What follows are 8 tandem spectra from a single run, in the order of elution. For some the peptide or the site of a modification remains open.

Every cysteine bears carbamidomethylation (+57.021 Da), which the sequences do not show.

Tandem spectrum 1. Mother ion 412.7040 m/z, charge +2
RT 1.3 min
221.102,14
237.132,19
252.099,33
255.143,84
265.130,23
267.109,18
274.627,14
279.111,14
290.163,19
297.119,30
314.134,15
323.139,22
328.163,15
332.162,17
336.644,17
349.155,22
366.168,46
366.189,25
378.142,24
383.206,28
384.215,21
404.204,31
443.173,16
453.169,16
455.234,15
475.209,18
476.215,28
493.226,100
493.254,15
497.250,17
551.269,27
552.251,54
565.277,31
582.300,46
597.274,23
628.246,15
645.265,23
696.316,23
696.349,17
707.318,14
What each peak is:
y2+: 255.14
b3-NH3+: 297.12
int AQQ: 328.16
y3+: 383.21
y4-H2O+: 493.25
b5-H2O+: 552.25
y5-NH3+: 565.28
y5+: 582.30
y6+: 696.35
b6+: 707.32
Best hit: QNAQQHV (0.98)
Elemental formula: C33H53N13O12
Monoisotopic mass: 823.3937 Da
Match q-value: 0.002

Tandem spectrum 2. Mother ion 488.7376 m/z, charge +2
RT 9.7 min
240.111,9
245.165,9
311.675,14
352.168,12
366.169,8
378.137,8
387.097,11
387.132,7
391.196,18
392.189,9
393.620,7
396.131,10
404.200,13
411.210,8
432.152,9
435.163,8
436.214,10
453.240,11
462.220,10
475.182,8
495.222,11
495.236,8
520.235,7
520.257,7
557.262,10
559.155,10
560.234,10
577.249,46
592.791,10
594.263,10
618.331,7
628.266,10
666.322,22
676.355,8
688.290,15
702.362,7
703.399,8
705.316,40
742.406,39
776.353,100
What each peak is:
y3+: 391.20
y8-H2O++: 436.21
y4+: 520.24
y5-NH3+: 560.23
y6-NH3+: 688.29
y6+: 705.32
y7+: 776.35
Best hit: SLAQGESER (0.99)
Elemental formula: C38H65N13O17
Monoisotopic mass: 975.4621 Da
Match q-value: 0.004

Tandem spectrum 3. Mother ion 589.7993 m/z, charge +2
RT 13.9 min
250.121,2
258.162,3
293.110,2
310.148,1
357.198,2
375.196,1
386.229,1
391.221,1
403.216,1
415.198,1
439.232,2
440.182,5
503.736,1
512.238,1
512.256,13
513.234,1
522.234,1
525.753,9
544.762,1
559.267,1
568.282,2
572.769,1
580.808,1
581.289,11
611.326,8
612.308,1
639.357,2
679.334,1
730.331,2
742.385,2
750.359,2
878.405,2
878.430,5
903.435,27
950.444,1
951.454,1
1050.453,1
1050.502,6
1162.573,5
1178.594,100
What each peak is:
b2-H2O+: 258.16
y3+: 375.20
b3+: 439.23
int FYE: 440.18
y4+: 512.26
y8++: 525.75
b4+: 568.28
p-NH3++: 581.29
y5+: 611.33
y7+: 903.44
y8+: 1050.50
p+: 1178.59
Best hit: KFYEVHAER (0.99)
Elemental formula: C54H79N15O15
Monoisotopic mass: 1177.5880 Da
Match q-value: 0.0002

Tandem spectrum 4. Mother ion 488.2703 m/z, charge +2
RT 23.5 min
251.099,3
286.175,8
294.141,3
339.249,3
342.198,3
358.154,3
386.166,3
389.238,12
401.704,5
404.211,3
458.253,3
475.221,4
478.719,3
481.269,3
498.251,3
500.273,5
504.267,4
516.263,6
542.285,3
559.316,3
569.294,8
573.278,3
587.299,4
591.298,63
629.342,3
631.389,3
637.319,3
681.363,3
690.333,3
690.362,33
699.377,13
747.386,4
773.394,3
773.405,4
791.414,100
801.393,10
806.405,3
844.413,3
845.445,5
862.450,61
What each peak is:
b3+: 286.18
y3+: 389.24
y4+: 504.27
b6-H2O+: 569.29
b6+: 587.30
y5+: 591.30
y6+: 690.36
y7-H2O+: 773.41
y7+: 791.41
y8+: 862.45
Best hit: IATVSDLEK (0.99)
Elemental formula: C42H74N10O16
Monoisotopic mass: 974.5284 Da
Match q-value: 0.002

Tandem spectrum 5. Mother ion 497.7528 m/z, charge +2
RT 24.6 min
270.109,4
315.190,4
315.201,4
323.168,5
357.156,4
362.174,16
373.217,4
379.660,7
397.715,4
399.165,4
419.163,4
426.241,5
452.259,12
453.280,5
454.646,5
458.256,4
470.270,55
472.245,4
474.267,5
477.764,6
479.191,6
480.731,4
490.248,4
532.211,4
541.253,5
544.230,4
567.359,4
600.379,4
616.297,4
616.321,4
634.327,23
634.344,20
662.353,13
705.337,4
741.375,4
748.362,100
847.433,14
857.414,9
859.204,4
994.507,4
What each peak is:
b3+: 362.17
y3+: 373.22
y4-H2O+: 452.26
y4+: 470.27
y5-NH3+: 616.30
b6-H2O+: 705.34
y6+: 748.36
y7+: 847.43
Best hit: FVDYPTPR (0.99)
Elemental formula: C47H67N11O13
Monoisotopic mass: 993.4920 Da
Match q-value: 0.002

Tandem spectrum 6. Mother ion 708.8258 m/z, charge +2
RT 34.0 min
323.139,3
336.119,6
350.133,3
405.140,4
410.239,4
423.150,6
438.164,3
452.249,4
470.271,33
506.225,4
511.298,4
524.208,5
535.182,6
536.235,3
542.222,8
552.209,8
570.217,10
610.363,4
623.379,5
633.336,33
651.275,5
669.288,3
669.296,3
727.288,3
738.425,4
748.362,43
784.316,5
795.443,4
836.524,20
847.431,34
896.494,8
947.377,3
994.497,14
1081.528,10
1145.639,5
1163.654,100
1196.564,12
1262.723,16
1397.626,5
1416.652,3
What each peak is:
b3+: 336.12
int DSF: 350.13
b4-H2O+: 405.14
b4+: 423.15
y4+: 470.27
a5+: 542.22
b5-H2O+: 552.21
b5+: 570.22
y5+: 633.34
b6-H2O+: 651.28
b6+: 669.29
y6+: 748.36
b7+: 784.32
y7+: 847.43
b8+: 947.38
y8+: 994.50
y9+: 1081.53
y10+: 1196.56
Best hit: GYDSFVDYPTPR (0.99)
Elemental formula: C65H89N15O21
Monoisotopic mass: 1415.6357 Da
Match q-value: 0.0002

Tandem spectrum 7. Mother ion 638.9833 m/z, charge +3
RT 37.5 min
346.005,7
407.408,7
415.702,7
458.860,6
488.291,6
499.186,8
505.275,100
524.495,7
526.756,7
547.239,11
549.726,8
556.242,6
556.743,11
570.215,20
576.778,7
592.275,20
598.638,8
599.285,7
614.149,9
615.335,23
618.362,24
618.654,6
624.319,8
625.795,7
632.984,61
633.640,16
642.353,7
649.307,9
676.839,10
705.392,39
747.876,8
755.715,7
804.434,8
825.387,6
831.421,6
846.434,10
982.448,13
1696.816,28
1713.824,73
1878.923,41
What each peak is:
y5+: 505.28
b11-H2O++: 547.24
b11++: 556.24
y12-H2O++: 615.34
y6+: 618.36
p-H2O+++: 632.98
b13++: 649.31
y7+: 705.39
b10+: 982.45
y17-H2O+: 1696.82
Best hit: SISDAAVKGEEVSIPGFGK, carrying an aluminium ion in place of three protons (+23.958 Da) at an undetermined site (0.40)

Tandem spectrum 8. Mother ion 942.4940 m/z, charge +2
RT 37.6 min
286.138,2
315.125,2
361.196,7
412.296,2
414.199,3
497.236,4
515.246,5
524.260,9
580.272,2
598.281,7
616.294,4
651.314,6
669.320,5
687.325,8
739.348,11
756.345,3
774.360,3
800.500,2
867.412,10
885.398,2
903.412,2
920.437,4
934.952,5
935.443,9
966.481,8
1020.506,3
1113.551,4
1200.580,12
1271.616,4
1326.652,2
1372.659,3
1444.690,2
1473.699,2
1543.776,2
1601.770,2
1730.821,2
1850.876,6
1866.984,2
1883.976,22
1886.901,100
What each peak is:
y8+: 800.50
y14+: 1444.69
y15+: 1543.78
p+: 1883.98
Best hit: LAGVVGDNDDQTAGIAIVR (0.60)

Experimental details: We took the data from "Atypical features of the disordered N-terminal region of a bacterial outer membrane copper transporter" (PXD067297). The sample originates from Caulobacter vibrioides NA1000. Conditions of this sample: strain: NA1000; medium: PYE. Cleaved with trypsin. The data come from timsTOF Pro.